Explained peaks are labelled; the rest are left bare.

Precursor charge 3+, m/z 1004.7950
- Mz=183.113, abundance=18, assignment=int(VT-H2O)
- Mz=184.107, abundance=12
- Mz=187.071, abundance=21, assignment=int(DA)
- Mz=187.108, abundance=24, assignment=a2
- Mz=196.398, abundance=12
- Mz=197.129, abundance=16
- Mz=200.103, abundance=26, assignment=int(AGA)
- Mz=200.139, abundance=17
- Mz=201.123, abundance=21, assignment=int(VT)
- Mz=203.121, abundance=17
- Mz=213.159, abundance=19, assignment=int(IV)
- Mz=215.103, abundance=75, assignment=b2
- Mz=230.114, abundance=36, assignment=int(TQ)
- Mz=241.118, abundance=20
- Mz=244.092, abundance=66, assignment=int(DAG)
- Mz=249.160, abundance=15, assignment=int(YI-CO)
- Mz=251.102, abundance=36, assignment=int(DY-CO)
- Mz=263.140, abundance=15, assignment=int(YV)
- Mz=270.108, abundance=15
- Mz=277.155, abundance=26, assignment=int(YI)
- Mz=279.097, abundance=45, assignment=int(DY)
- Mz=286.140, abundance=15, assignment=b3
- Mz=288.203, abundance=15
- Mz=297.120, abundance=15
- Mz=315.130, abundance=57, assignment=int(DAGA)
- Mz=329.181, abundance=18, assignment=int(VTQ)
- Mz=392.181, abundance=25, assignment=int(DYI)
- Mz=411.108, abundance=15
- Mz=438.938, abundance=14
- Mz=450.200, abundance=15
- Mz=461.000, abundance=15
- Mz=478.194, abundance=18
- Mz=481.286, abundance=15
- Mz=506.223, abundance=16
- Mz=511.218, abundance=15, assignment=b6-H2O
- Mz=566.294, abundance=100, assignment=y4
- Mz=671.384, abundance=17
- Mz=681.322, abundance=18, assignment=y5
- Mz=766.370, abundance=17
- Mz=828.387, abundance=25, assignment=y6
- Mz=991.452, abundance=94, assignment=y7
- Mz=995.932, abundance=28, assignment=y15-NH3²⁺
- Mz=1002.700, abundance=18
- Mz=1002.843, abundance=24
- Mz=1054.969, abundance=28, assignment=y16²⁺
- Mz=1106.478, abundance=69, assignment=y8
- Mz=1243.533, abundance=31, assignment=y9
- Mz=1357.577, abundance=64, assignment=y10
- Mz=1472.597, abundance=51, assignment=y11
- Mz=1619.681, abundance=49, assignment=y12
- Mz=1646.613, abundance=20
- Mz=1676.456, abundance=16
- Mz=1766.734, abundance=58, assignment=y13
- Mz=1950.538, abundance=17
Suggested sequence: VDAGADYIVTQLFFDNHDYFDYVER (prob. 99%)
Modified residues: none; Chemical formula: C139H190N32O44; Calculated mass: 3011.3614 Da; Error: +0.6 ppm; Intensity explained: 76%; Taxon: Chlorobaculum tepidum; Neutral mass: 3011.363 Da; Residues the ladder does not order: V1-D2, G4-V9, T10-L12, Y22-R25

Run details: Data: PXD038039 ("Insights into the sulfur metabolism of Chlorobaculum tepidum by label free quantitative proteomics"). The sample was sourced from Chlorobaculum tepidum TLS. Conditions of this sample: material: whole cell lysate; time: 40 hours post incubation. The peptides come from proteins digested with trypsin. Precursors were fragmented using HCD.